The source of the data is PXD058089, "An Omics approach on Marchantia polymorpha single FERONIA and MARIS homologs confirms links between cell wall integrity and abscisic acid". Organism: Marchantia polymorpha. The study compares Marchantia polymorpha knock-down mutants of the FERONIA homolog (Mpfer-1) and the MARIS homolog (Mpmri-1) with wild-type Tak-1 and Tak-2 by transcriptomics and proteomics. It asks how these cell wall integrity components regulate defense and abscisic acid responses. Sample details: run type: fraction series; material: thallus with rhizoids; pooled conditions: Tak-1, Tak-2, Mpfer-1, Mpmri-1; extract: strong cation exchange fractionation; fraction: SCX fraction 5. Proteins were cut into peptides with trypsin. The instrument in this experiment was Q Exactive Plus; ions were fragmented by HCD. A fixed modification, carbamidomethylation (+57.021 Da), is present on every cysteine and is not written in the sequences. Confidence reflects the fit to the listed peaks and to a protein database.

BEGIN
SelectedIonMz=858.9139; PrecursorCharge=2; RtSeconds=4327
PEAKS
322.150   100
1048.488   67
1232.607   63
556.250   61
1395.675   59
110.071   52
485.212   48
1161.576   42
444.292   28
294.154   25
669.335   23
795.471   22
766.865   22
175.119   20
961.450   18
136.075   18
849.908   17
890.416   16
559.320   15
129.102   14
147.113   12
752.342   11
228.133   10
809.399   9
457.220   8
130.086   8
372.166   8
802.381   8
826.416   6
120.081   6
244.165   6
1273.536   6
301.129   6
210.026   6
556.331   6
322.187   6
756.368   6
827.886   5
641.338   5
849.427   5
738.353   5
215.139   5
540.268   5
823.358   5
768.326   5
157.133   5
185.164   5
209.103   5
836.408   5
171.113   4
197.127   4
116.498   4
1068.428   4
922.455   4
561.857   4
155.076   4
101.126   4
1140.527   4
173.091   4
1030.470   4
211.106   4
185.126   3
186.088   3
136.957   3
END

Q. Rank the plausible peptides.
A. [Acetyl]-AAHYAISASEDDGVIR
P(correct): 0.99
Could also be: none in contention

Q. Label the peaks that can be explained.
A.
- y1+ +R, 175.119
- y4+ +GVI, 444.292
- y5+ +D, 559.320
- y8+ +SED, 890.416
- y9+ +A, 961.450
- y10+ +S, 1048.488
- y11+ +I, 1161.576
- y12+ +A, 1232.607
- y13+ +Y, 1395.675
- y14++ +H, 766.865
- y15++ +A, 802.381
- b3+ +[Acetyl]-AAH, 322.150
- b4+ +Y, 485.212
- b5+ +A, 556.250
- b6+ +I, 669.335
- b7+ +S, 756.368
- b12+, 1273.536
- y10-H2O+, 1030.470
- b7-H2O+, 738.353
- b8-H2O+, 809.399
- a3+, 294.154
- a4+, 457.220
- a6+, 641.338
- prec-H2O++, 849.908
- int AI-CO, 157.133
- int AI, 185.126
- int AH, 209.103
- int HY, 301.129
- int AHY, 372.166
- immonium H, 110.071
- immonium Y, 136.075

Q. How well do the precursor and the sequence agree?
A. A theoretical m/z of 858.9130 puts the error at +1.0 ppm.

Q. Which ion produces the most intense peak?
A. That peak, m/z 322.150, is b3+: the first 3 residues (AAH), charge 1+.

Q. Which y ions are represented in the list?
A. y1, y4, y5, y8, y9, y10, y11, y12, y13, y14 and y15.

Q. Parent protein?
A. Uncharacterized protein (AXG93_702s1100, A0A176W910), residues 2 to 17.